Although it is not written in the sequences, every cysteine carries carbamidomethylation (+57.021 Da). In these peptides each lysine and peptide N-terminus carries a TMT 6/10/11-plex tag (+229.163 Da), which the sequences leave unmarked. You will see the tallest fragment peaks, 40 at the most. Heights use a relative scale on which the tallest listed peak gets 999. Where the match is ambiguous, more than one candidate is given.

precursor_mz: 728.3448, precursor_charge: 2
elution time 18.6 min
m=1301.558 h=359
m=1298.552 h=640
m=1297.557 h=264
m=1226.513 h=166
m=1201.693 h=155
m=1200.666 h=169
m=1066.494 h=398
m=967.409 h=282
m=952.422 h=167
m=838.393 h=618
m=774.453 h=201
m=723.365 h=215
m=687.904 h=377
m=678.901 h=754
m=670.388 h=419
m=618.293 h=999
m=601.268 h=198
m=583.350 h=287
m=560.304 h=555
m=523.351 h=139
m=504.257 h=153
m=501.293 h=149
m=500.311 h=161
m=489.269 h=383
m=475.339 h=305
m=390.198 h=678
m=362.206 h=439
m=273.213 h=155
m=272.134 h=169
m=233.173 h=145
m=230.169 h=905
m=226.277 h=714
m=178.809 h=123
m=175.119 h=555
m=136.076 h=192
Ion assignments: 136.08 -> immonium Y; 175.12 -> y1; 230.17 -> intact tag; 272.13 -> y2-NH3; 362.21 -> a1; 390.20 -> b1; 489.27 -> b2; 504.26 -> y4; 560.30 -> b3; 601.27 -> y5-NH3; 618.29 -> y5; 723.37 -> b4; 838.39 -> b5; 952.42 -> b6; 967.41 -> y8; 1066.49 -> y9
Call: CVAYN(+0.98)NQSNR (99%)
Molecular formula: C56[13C]4H95N18[15N]O21S; Error: -1.7 ppm; Precursor neutral mass: 1454.675 Da; Order not shown by the fragments: Q7-N9

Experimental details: Origin (species): Homo sapiens. Sample details: strain: SaOS-2; material: osteosarcoma cells; tmt mix: MST4 overexpression and empty vector control, three replicates each. Digest: trypsin. Run on Orbitrap Fusion, fragmented with HCD.